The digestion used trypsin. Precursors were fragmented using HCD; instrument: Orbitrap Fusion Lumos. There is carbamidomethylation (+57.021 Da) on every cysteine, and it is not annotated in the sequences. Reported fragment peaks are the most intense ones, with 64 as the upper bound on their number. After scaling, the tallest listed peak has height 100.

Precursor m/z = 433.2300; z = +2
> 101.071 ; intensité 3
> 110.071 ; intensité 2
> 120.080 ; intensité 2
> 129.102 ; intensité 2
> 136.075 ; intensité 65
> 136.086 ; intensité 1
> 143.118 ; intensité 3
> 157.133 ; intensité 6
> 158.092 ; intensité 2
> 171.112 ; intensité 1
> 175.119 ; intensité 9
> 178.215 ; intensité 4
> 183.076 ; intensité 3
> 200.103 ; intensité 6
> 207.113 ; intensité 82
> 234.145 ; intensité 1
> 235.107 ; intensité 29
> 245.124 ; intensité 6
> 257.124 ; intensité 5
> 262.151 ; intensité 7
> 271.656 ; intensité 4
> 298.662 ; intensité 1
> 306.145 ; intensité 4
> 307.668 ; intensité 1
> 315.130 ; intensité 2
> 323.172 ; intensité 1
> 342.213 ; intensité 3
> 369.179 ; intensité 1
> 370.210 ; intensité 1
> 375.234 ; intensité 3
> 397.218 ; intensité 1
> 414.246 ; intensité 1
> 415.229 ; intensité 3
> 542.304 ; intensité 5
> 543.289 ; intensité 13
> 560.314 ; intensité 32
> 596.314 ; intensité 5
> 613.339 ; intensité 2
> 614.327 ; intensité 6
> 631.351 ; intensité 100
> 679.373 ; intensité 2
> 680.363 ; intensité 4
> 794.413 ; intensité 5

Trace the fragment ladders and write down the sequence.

Converting the precursor at m/z 433.2300 (2+) to neutral mass gives 864.445 Da.

y ladder as read from the C-terminus, with water plus a proton (19.018) as the base:
y1 175.119: +156.101 = R
y2 262.151: +87.032 = S
y3 375.234: +113.083 = L/I
y5 560.314: +185.080 = a gap that could be A + N, or G + Q
y6 631.351: +71.037 = A
y7 794.413: +163.062 = Y
The gap from the last y ion to the whole peptide (MH+) is 71.04, which corresponds to A

b-ion ladder, read starting at the N-terminus, from a single proton (1.007):
b2 235.107: +234.100 = a gap that could be A + Y, or F + S, or H + P
b3 306.145: +71.038 = A

So far the sequence reads AYA<gap 185.080>LSR, with masses in place of the unread parts. L stands for leucine or isoleucine, which have the same mass.

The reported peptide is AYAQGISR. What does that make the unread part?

- QG: calculated 185.080, observed 185.080
Its calculated mass is 864.445 Da, and the precursor gives 864.445.

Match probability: 99%
Annotation:
mz,ion
101.071,immonium Q
136.075,immonium Y
143.118,int GI-CO
158.092,y1-NH3
171.112,int GI
175.119,y1
200.103,int AQ
207.113,a2
235.107,b2
245.124,y2-NH3
257.124,int AQG
262.151,y2
271.656,y5-H2O++
306.145,b3
307.668,y6-NH3++
370.210,int AQGI
375.234,y3
414.246,y4-H2O
415.229,y4-NH3
542.304,y5-H2O
543.289,y5-NH3
560.314,y5
613.339,y6-H2O
614.327,y6-NH3
631.351,y6
794.413,y7